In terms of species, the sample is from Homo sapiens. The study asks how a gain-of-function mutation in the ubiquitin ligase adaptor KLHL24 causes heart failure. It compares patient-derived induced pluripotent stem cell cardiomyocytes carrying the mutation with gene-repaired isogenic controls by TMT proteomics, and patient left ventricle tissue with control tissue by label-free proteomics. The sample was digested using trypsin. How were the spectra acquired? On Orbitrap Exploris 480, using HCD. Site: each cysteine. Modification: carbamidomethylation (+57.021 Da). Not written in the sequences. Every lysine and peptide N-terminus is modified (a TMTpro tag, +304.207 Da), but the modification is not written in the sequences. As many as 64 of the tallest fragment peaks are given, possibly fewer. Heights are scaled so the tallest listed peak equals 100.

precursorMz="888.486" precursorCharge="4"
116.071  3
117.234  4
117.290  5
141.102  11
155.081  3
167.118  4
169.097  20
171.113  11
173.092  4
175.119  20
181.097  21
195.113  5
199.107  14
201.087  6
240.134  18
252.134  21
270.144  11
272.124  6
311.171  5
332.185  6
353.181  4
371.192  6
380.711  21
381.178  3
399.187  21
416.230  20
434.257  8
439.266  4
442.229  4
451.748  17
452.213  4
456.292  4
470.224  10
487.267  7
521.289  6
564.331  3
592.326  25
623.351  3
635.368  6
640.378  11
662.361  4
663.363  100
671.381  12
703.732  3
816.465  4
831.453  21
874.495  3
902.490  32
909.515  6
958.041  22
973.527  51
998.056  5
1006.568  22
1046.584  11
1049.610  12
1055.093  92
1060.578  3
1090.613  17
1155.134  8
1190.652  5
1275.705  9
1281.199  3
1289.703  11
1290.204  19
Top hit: ESAAPAAAPTAEAPPPSVVTRPEPQALPSPAIR, 0.99
Mods: only the fixed ones
Formula: C151[13C]7H257N41[15N]2O49
Explained intensity: 88%
Backbone bonds with an ion: 20 of 32
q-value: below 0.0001
Source protein: Probable ATP-dependent RNA helicase DDX17 (DDX17, Q92841)
Residues whose order the peaks leave open: P5-A6, P9-T10, S17-V18, V19-R21, P22-E23, P24-L27, P28-S29, P30-I32
Ion assignments: 141.10: internal AP-CO, 155.08: internal TA-H2O, 167.12: internal PP-CO, 169.10: internal AP, 171.11: internal PT-CO, 173.09: internal TA, 175.12: y(1), 181.10: internal PT-H2O, 195.11: internal PP, 199.11: internal PT, 201.09: internal AE, 240.13: internal AAP, 252.13: internal APT-H2O, 270.14: internal APT, 272.12: internal AEA, 311.17: internal AAPA, 353.18: internal PSPA, 399.19: internal PTAE, 434.26: b(1), 439.27: y(4)-NH3, 452.21: internal PEPQ, 456.29: y(4), 470.22: internal PTAEA, 521.29: b(2), 564.33: a(3), 592.33: b(3), 623.35: y(6)-NH3, 635.37: a(4), 640.38: y(6), 663.36: b(4), 671.38: y(19)+++, 703.73: y(20)+++, 816.47: y(15)++, 831.45: b(6), 874.50: a(7), 902.49: b(7), 909.52: y(17)++, 958.04: y(18)++, 973.53: b(8), 998.06: y(19)-NH3++, 1006.57: y(19)++, 1046.58: y(20)-NH3++, 1049.61: y(10), 1055.09: y(20)++, 1090.61: y(21)++, 1155.13: y(22)++, 1190.65: y(23)++, 1275.71: y(12), 1281.20: y(25)-NH3++, 1289.70: y(25)++, 1290.20: y(25)++ M+1